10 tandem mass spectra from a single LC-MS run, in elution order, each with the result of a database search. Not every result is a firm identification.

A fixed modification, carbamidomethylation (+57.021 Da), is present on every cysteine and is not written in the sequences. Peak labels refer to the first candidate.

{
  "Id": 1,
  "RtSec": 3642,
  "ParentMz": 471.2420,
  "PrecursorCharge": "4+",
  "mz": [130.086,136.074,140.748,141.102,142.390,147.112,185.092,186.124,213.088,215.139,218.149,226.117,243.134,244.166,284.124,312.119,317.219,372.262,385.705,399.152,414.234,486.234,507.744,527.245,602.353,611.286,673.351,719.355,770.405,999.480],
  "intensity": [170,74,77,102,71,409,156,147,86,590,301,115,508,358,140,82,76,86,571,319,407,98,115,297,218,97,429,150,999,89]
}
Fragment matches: 130.086 -> y_1-NH3 | 147.112 -> y_1 | 215.139 -> a_2 | 243.134 -> b_2 | 244.166 -> y_2 | 284.124 -> PAD internal | 372.262 -> y_3 | 385.705 -> y_7++ | 399.152 -> PADD internal | 486.234 -> KNEN internal | 527.245 -> PADDK internal | 673.351 -> y_6 | 770.405 -> y_7 | 999.480 -> b_9
Ranking:
* IEEAAKNENLPADDKPK	0.90
Share of listed intensity explained: 69%
Cleavages seen: 7 of 16

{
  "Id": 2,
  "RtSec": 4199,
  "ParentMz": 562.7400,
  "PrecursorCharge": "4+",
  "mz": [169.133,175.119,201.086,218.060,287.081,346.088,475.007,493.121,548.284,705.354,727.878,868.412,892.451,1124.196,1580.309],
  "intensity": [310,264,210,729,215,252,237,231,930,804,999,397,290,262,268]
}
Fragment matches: 175.119 -> y_1 | 218.060 -> b_2 | 346.088 -> DDD internal | 493.121 -> b_4 | 548.284 -> y_4 | 727.878 -> y_13++ | 892.451 -> y_7
Ranking:
* GCCDDDAPVSAHASKEPFER	0.90
Share of listed intensity explained: 58%
Cleavages seen: 6 of 19

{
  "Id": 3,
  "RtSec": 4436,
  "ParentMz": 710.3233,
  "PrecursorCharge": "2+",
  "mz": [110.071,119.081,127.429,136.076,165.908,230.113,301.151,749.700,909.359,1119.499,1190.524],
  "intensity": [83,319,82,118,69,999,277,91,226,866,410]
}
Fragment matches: 230.113 -> b_2 | 301.151 -> b_3 | 909.359 -> y_7 | 1119.499 -> y_9 | 1190.524 -> y_10
Ranking:
* TQAPLTEEEMRD	0.90
Share of listed intensity explained: 78%
Cleavages seen: 3 of 11

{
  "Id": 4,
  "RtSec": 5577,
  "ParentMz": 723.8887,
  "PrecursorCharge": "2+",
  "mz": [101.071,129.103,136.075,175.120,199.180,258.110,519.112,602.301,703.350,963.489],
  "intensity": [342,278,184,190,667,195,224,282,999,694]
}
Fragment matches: 101.071 -> Imm-Q | 175.120 -> y_1 | 199.180 -> a_2 | 258.110 -> QE internal | 602.301 -> y_5 | 703.350 -> y_6 | 963.489 -> y_8
Ranking:
* ILQEFITQQGNR	0.90
Share of listed intensity explained: 83%
Cleavages seen: 4 of 11

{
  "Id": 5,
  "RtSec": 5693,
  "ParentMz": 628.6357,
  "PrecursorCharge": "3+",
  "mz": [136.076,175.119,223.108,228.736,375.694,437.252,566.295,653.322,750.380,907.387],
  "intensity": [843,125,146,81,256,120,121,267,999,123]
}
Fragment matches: 136.076 -> Imm-Y | 175.119 -> y_1 | 223.108 -> a_2 | 375.694 -> y_6++ | 437.252 -> y_3 | 566.295 -> y_4 | 653.322 -> y_5 | 750.380 -> y_6
Ranking:
* YSYLHENLNPSEVYR	0.90
Share of listed intensity explained: 93%
Cleavages seen: 5 of 14

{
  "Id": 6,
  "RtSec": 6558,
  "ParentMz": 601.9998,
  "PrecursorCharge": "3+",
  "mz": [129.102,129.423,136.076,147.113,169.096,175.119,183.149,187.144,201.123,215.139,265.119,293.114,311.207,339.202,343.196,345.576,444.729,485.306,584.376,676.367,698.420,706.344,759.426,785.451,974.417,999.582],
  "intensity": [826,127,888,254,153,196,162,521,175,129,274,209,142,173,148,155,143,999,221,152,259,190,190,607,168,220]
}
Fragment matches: 129.102 -> y_1-H2O | 136.076 -> Imm-Y | 147.113 -> y_1 | 169.096 -> PA internal | 187.144 -> TL-CO internal | 201.123 -> VT internal | 215.139 -> TL internal | 265.119 -> a_2 | 293.114 -> b_2 | 339.202 -> VPAA internal | 343.196 -> AGTL internal | 485.306 -> y_5 | 584.376 -> y_6 | 698.420 -> y_7 | 706.344 -> b_7 | 785.451 -> y_8 | 999.582 -> y_10
Ranking:
* YEAAGTLVTLSNVPAAVK	0.90
Share of listed intensity explained: 81%
Cleavages seen: 8 of 17

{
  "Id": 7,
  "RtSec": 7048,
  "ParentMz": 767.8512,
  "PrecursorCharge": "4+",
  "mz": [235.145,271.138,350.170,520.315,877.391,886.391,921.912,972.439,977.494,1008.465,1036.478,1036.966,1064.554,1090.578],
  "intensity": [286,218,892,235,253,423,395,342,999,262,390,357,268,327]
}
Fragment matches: 271.138 -> VGN internal | 350.170 -> b_3 | 877.391 -> y_15-H2O++ | 886.391 -> y_15++ | 921.912 -> y_16++ | 972.439 -> y_17++ | 1036.478 -> y_19++
Ranking:
* SVYVGNVDYGATAEEIEQHFHGCGSVSR	0.60

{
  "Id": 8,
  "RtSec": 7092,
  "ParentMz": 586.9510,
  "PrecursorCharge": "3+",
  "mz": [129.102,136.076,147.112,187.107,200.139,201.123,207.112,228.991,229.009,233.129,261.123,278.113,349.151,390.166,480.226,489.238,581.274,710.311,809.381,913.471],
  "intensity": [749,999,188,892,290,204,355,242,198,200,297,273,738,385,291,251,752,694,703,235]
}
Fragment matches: 136.076 -> Imm-Y | 207.112 -> a_2 | 233.129 -> PY-CO internal | 261.123 -> PY internal | 278.113 -> YN internal | 349.151 -> b_3 | 390.166 -> PYE internal | 480.226 -> y_4 | 489.238 -> PYEV internal | 581.274 -> y_5 | 710.311 -> y_6 | 809.381 -> y_7
Ranking:
* AYNIPYEVVETSMSR	0.90
Share of listed intensity explained: 66%
Cleavages seen: 5 of 14

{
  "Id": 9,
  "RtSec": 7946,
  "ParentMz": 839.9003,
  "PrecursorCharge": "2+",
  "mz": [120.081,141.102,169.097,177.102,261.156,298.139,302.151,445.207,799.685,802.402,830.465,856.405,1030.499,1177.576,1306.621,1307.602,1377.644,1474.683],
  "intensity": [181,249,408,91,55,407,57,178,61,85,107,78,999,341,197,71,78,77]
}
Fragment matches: 120.081 -> Imm-F | 141.102 -> PA-CO internal | 169.097 -> PA internal | 177.102 -> a_2 | 298.139 -> PAE internal | 302.151 -> b_3 | 445.207 -> FPAE internal | 802.402 -> y_6 | 1030.499 -> y_8 | 1177.576 -> y_9 | 1306.621 -> y_10 | 1377.644 -> y_11 | 1474.683 -> y_12
Ranking:
* GFPAEFPMYLSYTR	0.90
Share of listed intensity explained: 90%
Cleavages seen: 6 of 13

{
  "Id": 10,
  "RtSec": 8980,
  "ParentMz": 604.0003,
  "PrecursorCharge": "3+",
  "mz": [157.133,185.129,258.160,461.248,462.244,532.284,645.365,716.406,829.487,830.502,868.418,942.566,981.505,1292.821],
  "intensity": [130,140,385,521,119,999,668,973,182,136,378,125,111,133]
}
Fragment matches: 157.133 -> LA-CO internal | 185.129 -> LA internal | 258.160 -> a_2 | 461.248 -> y_4 | 532.284 -> y_5 | 645.365 -> y_6 | 716.406 -> y_7 | 829.487 -> y_8 | 868.418 -> b_8 | 942.566 -> y_9 | 981.505 -> b_9
Ranking:
* WVGGPEIELLAIATNAR	0.90
Share of listed intensity explained: 92%
Cleavages seen: 6 of 16

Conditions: Sampled organism(s): Caenorhabditis elegans. Sample conditions: material: whole animals, neuronal proteins labelled by TurboID; genotype: pkc-1(nj3) loss of function; pan-neuronal TurboID; time: young adult; extract: streptavidin-enriched proteins, total peptides. Protein cleavage by trypsin. MS instrument: Q Exactive HF | fragmentation: HCD.